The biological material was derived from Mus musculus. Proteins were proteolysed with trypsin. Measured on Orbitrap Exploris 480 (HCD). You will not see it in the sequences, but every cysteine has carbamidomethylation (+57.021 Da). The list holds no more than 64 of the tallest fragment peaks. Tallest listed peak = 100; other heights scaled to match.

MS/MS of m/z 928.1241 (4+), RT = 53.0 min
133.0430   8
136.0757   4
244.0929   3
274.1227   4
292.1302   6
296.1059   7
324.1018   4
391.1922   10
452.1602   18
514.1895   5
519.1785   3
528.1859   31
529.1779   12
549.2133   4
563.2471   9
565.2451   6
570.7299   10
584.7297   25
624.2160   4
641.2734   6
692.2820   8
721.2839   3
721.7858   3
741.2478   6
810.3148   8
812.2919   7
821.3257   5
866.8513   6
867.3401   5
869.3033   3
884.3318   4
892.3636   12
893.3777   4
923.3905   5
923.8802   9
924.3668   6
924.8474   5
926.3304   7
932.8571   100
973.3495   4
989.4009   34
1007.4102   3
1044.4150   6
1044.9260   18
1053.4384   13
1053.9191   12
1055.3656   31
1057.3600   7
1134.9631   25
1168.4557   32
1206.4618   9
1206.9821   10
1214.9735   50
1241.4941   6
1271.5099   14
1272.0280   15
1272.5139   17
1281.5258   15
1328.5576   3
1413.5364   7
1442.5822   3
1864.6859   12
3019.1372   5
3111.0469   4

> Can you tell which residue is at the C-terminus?
It is arginine (R).

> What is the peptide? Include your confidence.
ACHCPDAGGELICYQLPGCHGN(deam)FSDAEEGDSER
Confidence: almost certain, 98%

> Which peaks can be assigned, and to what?
133.0430 → immonium C(cam)
136.0757 → immonium Y
244.0929 → int(DAG)
274.1227 → int(IC)
292.1302 → int(YQ)
296.1059 → int(CY-CO)
324.1018 → int(CY)
391.1922 → y3
452.1602 → int(CYQ)
519.1785 → b10-H2O²⁺
528.1859 → b10²⁺
563.2471 → y5
565.2451 → int(ICYQ)
584.7297 → b11²⁺
624.2160 → int(PGCHGN(deam))
641.2734 → b12²⁺
692.2820 → y6
721.2839 → b13²⁺
721.7858 → b13²⁺ iso1
741.2478 → b6
810.3148 → y21³⁺
812.2919 → b7
821.3257 → y7
866.8513 → b15²⁺
869.3033 → b8
884.3318 → y16²⁺
892.3636 → y8
923.3905 → b16²⁺
923.8802 → parent-NH3⁴⁺
926.3304 → b9
932.8571 → y17²⁺
989.4009 → y18²⁺
1007.4102 → y9
1044.4150 → y19-H2O²⁺
1044.9260 → y19-NH3²⁺
1053.4384 → y19²⁺
1055.3656 → b10
1134.9631 → y20²⁺
1168.4557 → b11
1206.4618 → y21-NH3²⁺
1214.9735 → y21²⁺
1241.4941 → y11
1271.5099 → y22²⁺
1281.5258 → b12
1413.5364 → y13
1864.6859 → y17

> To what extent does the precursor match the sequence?
Since the calculated m/z is 928.1225, the error works out to +1.7 ppm.